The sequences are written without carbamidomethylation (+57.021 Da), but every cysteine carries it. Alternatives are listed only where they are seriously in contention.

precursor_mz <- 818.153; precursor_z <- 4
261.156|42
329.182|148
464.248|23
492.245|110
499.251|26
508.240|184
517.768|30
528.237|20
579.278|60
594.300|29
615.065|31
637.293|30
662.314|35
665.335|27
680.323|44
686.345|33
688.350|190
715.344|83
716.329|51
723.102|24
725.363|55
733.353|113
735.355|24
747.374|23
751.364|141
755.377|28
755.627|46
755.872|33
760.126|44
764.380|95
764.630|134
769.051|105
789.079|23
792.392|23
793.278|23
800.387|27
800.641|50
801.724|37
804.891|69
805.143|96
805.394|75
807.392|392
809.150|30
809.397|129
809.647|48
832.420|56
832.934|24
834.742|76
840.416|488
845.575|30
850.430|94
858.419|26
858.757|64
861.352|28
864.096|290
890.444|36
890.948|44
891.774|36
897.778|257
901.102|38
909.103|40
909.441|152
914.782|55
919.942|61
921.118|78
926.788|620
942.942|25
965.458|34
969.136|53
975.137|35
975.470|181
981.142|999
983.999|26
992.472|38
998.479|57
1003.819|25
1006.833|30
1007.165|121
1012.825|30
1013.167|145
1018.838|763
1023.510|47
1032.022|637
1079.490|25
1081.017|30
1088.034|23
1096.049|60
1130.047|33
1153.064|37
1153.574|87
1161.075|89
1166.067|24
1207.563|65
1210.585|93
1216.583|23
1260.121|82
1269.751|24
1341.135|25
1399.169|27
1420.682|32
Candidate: SQIYSTAVDNQPSVDVHVLQGERPMAADNK
Confidence: confident
Intensity explained: 67%
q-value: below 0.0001
Source protein: Chaperone protein DnaK (dnaK, P45554)
Measured neutral mass: 3268.583 Da
Peak assignments: 261.156 (y2+), 329.182 (b3+), 464.248 (a4+), 492.245 (b4+), 579.278 (b5+), 662.314 (b6-H2O+), 665.335 (y12++), 680.323 (b6+), 688.350 (y19+++), 733.353 (b7-H2O+), 751.364 (b7+), 764.380 (y28++++), 764.630 (y28++++ 13C), 769.051 (y21+++), 807.392 (y22+++), 832.420 (b8-H2O+), 832.934 (y15++), 840.416 (y23+++), 850.430 (b8+), 864.096 (y24+++), 890.444 (y16++), 890.948 (y16++ 13C), 897.778 (y25+++), 926.788 (y26+++), 965.458 (b9+), 981.142 (y27+++), 1003.819 (b28+++), 1018.838 (y28+++), 1023.510 (y19-NH3++), 1032.022 (y19++), 1096.049 (y20++), 1153.064 (y21++), 1153.574 (y21++ 13C), 1207.563 (b11+), 1210.585 (y22++), 1216.583 (y11+), 1260.121 (y23++)

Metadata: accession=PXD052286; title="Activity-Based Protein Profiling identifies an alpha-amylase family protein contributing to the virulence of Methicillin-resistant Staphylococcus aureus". The sample originates from Staphylococcus aureus. Protease used: trypsin. Spectra from LTQ Orbitrap, fragmentation method CID.